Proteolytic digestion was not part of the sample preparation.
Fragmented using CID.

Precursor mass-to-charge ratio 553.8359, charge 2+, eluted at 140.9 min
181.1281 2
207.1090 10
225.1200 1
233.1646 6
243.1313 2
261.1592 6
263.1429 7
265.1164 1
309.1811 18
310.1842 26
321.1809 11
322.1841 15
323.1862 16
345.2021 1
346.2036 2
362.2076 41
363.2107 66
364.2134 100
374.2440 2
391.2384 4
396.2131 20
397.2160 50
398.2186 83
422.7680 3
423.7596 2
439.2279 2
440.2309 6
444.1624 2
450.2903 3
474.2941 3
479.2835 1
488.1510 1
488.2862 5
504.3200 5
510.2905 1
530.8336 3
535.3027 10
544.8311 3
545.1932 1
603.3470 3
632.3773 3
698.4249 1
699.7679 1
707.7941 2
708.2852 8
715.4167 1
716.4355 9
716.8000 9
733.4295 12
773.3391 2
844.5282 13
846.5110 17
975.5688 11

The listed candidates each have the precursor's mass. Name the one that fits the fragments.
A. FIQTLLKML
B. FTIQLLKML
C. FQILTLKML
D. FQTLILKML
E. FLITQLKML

Choose E, FLITQLKML. Matched ions (b and y): 12 for A, 10 for B, 9 for C, 9 for D and 15 for E.

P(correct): 99%
Fragment matches: 263.1429 = y2, 391.2384 = y3, 504.3200 = y4, 632.3773 = y5, 733.4295 = y6, 846.5110 = y7, 423.7596 = y7 2+, 261.1592 = b2, 374.2440 = b3, 603.3470 = b5, 716.4355 = b6, 844.5282 = b7, 422.7680 = b7 2+, 975.5688 = b8, 488.2862 = b8 2+, 715.4167 = y6-H2O, 698.4249 = b6-H2O, 479.2835 = b8-H2O 2+, 233.1646 = a2, 544.8311 = parent-H2O 2+